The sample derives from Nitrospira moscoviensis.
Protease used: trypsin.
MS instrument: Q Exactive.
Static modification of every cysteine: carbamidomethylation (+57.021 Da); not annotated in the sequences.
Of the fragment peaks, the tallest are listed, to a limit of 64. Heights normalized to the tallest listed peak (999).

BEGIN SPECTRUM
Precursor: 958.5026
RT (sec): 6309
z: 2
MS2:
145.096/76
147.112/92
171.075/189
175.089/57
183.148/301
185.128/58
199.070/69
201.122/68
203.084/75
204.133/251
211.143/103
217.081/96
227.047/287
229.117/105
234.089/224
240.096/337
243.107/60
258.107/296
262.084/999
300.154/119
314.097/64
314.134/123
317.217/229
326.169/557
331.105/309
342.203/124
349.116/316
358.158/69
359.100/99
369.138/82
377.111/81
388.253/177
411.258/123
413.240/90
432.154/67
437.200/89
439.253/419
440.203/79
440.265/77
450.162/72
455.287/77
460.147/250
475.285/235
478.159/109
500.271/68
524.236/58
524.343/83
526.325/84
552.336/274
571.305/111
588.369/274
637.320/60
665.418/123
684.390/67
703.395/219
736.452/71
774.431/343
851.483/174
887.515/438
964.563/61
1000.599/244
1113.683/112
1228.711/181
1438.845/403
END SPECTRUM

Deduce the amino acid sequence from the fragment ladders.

The precursor ion (m/z 958.5026, charge 2+) has a neutral mass of 1914.991 Da.

Reading the y ions from the C-terminus, with water plus a proton (19.018) as the start:
y1 147.112: +128.094 = K
y2 204.133: +57.021 = G
y3 317.217: +113.084 = L/I
y4 388.253: +71.036 = A
y5 475.285: +87.032 = S
y6 588.369: +113.084 = L/I
y7 703.395: +115.026 = D
y8 774.431: +71.036 = A
y9 887.515: +113.084 = L/I
y10 1000.599: +113.084 = L/I
y11 1113.683: +113.084 = L/I
y12 1228.711: +115.028 = D
y14 1438.845: +210.134 = maybe L/I + P; order not shown
Delta mass, final y ion to intact peptide (MH+): 477.15 = residues not identified by this step

The b-ion series, read from the N-terminus, with a start of 1.007 (one proton):
b2 262.084: +261.077 = maybe C(+57.02) + T, or M(+15.99) + N; order not shown
b3 349.116: +87.032 = S
b4 478.159: +129.043 = E

The steps fix {261.077}SE{210.134}DLLLADLSALGK, where a mass stands for residues that they leave open. Mass does not tell L from I, so L stands for either.

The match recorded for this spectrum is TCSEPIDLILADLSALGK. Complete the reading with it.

261.077 = TC(cam) (calculated 261.078)
210.134 = PI (calculated 210.137)
Its calculated mass is 1914.997 Da, and the precursor gives 1914.991.

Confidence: firm, 99%
Marked peaks: 147.112 [y1], 183.148 [internal-PI-CO], 185.128 [internal-LA], 199.070 [internal-SE-H2O], 201.122 [internal-LS], 204.133 [y2], 211.143 [internal-PI], 217.081 [internal-SE], 229.117 [internal-ID], 234.089 [a2], 262.084 [b2], 300.154 [internal-LAD], 314.134 [internal-SEP], 317.217 [y3], 326.169 [internal-PID], 331.105 [b3-H2O], 342.203 [internal-IDL], 349.116 [b3], 359.100 [internal-CSE-H2O], 377.111 [internal-CSE], 388.253 [y4], 413.240 [internal-ILAD], 439.253 [internal-PIDL], 450.162 [a4], 455.287 [internal-IDLI], 460.147 [b4-H2O], 475.285 [y5], 478.159 [b4], 552.336 [internal-PIDLI], 588.369 [y6], 665.418 [internal-PIDLIL], 703.395 [y7], 774.431 [y8], 887.515 [y9], 1000.599 [y10], 1113.683 [y11], 1228.711 [y12], 1438.845 [y14]